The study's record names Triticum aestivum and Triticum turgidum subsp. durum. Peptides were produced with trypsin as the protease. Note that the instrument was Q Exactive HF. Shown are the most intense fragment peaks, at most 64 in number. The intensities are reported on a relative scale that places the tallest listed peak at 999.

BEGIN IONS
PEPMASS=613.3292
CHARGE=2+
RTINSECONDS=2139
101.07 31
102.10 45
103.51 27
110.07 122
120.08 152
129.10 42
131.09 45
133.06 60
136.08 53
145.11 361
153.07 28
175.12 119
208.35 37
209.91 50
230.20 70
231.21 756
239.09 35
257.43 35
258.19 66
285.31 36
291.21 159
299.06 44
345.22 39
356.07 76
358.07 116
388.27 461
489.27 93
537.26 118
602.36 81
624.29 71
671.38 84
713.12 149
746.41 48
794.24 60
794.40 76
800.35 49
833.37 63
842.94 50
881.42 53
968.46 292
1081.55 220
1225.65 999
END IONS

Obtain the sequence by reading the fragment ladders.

The precursor ion at m/z 613.3292 carries charge 2+, so its neutral mass is 1224.644 Da.

In the y series, reading runs from the C-terminus and begins at water plus a proton (19.018):
y1 291.21: +272.19 = K(+144.10)
y2 388.27: +97.06 = P
y3 537.26: +148.99 = C(+45.99)
y4 624.29: +87.03 = S
y6 794.40: +170.11 = possibly A + V, or G + L/I (order not shown)
y7 881.42: +87.02 = S
y8 968.46: +87.04 = S
What is left from the last y ion to MH+: 257.19 = L/I with the terminal +144.10

b series | from N-terminus | start H+ (1.007):
b1 258.19: +257.18 = L/I with the terminal +144.10
b2 345.22: +87.03 = S
b4 489.27: +144.05 = possibly G + S (order not shown)
b5 602.36: +113.09 = L/I

b 489.27 plus y 794.40 differs from the neutral mass plus two protons by 57.01 = G

It matches [+144.1021]-ISSGLSC[+45.9877]PK[+144.1021], which is 1224.645 Da by calculation. The ladders do not distinguish L from I.

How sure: high, 99%
Fragment matches: [(145.11, "intact tag"), (230.20, "a1"), (258.19, "b1"), (291.21, "y1"), (345.22, "b2"), (388.27, "y2"), (489.27, "b4"), (537.26, "y3"), (602.36, "b5"), (624.29, "y4"), (671.38, "b6-H2O"), (794.40, "y6"), (881.42, "y7"), (968.46, "y8"), (1225.65, "prec")]